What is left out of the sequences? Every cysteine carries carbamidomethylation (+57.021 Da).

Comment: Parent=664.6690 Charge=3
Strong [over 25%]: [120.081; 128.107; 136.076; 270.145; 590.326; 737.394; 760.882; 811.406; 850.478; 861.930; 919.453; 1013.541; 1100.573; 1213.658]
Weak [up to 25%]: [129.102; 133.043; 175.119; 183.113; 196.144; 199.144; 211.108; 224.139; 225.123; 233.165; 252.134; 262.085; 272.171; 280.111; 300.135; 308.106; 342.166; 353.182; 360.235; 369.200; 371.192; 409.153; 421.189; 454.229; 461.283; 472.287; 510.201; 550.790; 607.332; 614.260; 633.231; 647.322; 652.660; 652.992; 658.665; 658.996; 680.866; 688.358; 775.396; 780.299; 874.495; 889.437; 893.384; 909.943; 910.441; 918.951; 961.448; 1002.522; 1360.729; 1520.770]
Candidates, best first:
- (ac)-INTTCFISYIFETGKR 80%
Observed mass: 1990.985 Da
Peak labels:
ion	m/z
y6	737.394
y9	1100.573
y14++	861.930
a1	128.107
y7	850.478
Y immonium	136.076
y13++	811.406
y8	1013.541
F immonium	120.081
y12++	760.882
y10	1213.658
b2	270.145
y5	590.326
y15++ 13C	919.453
y4	461.283
prec-NH3+++	658.996
y15++	918.951
y1	175.119
y11++	680.866
y11	1360.729
b2-H2O	252.134
y9++	550.790
y15-NH3++	910.441
int. CF-CO	280.111
int. CF	308.106
y3	360.235
b3	371.192
int. TCF	409.153
b3-H2O	353.182
y6++	369.200
prec-H2O+++	658.665
int. TC	262.085
b5-H2O	614.260
y12	1520.770
b8-H2O	961.448
y10++	607.332
y15-H2O++	909.943
b4-H2O	454.229
C(cam) immonium	133.043
int. CFI	421.189
int. TTCF	510.201

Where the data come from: Biological source: Caenorhabditis elegans. Recombinant proteins cross-linked with 0.5 mM BS3, cross-linked bands excised from SDS-PAGE, in-gel trypsin digest; Vanquish Neo with 50 cm µPAC Neo column, 60 min gradient; Orbitrap Ascend DDA, stepped HCD. Conditions of this sample: treatment: BS3 cross-linking; dose: 0.5 mM BS3; extract: in-gel trypsin digest of cross-linked bands. For digestion, trypsin was used. Instrument for these spectra: Orbitrap Ascend.